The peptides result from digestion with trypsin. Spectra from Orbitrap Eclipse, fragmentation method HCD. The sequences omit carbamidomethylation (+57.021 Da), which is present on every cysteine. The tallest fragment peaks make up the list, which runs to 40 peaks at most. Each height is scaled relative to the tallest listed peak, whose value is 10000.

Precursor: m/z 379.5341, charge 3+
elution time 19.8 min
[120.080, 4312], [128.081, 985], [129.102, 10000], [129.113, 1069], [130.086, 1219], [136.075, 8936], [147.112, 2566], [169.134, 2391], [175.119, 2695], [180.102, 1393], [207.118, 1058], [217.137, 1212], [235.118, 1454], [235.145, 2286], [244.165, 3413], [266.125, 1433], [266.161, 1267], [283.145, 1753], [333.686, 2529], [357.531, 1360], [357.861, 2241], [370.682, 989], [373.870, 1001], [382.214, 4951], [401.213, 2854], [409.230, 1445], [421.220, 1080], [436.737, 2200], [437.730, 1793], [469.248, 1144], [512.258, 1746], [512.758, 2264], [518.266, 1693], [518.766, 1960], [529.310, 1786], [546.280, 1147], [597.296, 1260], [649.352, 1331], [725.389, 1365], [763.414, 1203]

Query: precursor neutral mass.
1135.580 Da, calculated as (m/z − 1.00728) × 3.

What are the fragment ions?
129.113 imm(R), 175.119 y1, 217.137 a2, 333.686 y5(2+), 382.214 y6(2+), 401.213 y3, 437.730 y7-H2O(2+), 512.258 y8(2+), 529.310 y4, 649.352 y5-NH3, 763.414 y6

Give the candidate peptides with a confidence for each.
{"LMEPHKPER": "99%"}

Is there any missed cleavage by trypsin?
Count: 0.

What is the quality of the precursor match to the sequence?
Compared with the calculated m/z (379.5342), the error amounts to -0.3 ppm.